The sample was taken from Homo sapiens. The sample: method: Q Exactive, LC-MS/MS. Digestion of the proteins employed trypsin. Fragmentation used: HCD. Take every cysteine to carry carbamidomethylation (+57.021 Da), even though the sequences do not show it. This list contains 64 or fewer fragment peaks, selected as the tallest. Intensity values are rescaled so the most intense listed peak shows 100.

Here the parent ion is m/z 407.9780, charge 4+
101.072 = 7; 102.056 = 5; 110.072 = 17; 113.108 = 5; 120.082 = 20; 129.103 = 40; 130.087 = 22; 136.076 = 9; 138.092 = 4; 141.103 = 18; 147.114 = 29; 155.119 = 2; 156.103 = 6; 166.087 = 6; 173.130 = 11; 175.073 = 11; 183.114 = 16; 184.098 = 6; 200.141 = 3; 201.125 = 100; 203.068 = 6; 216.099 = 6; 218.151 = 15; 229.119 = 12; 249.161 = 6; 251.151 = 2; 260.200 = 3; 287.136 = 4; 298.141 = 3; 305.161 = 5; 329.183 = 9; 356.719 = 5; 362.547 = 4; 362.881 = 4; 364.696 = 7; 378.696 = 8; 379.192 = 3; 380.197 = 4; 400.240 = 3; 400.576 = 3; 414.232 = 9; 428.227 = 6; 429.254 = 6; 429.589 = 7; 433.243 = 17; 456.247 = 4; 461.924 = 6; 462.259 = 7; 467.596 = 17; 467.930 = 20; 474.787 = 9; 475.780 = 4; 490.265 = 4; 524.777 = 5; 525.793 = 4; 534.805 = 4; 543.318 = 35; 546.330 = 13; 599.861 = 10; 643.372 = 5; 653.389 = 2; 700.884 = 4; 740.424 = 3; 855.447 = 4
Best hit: DLDSLHRFVLSQAK
Conf.: very strong, 99%
Next best: none in contention
Backbone bonds with an ion: 9 of 13; Source protein: Thioredoxin domain-containing protein 5 (TXNDC5, Q8NBS9); Neutral mass: 1627.883 Da
Fragment assignments: 147.114 = y1; 218.151 = y2; 433.243 = y4; 546.330 = y5; 474.787 = y8++; 543.318 = y9++; 362.547 = y9+++; 599.861 = y10++; 400.240 = y10+++; 643.372 = y11++; 429.254 = y11+++; 700.884 = y12++; 467.596 = y12+++; 229.119 = b2; 129.103 = y1-H2O; 130.087 = y1-NH3; 200.141 = y2-H2O; 329.183 = y3-NH3; 534.805 = y9-NH3++; 201.125 = a2; 175.073 = internal-DS-CO; 203.068 = internal-DS; 216.099 = internal-SQ; 251.151 = internal-LH; 287.136 = internal-SQA; 101.072 = Imm-Q; 110.072 = Imm-H; 120.082 = Imm-F; 362.881 = y9+++ isotope; 400.576 = y10+++ isotope; 429.589 = y11+++ isotope; 467.930 = y12+++ isotope